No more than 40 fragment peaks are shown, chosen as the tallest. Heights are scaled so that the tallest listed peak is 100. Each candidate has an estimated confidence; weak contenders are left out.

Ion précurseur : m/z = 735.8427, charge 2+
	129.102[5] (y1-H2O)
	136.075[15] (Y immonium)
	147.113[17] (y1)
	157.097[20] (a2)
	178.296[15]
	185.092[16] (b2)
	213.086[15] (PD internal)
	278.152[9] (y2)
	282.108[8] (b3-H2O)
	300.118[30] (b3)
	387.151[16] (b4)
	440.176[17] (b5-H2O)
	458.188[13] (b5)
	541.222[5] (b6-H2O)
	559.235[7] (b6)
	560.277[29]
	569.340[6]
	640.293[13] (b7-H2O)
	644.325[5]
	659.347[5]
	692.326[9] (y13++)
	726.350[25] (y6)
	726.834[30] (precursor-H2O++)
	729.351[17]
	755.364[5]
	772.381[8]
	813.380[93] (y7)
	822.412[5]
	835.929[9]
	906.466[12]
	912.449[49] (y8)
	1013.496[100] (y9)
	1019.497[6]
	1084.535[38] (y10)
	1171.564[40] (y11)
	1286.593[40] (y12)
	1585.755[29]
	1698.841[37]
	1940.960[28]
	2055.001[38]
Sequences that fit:
  SPDSATVSGYDIMK | 0.99
Formula: C62H99N15O24S; Calculated monoisotopic mass: 1469.6708 Da; Share of listed intensity explained: 71%; Bond coverage: 10 of 13; Source protein: Myosin phosphatase Rho-interacting protein (MPRIP, Q6WCQ1)

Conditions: The sample comes from Homo sapiens. Sample conditions: strain: Jurkat T cells with Raji B cells; material: cell lysate; extract: Strep-Tactin affinity purification of PD-1 complexes. For digestion, trypsin was used. The data come from Orbitrap Fusion Lumos. These are deconvoluted peaks, so an ion of higher charge, the precursor included, can appear at its 1+ m/z.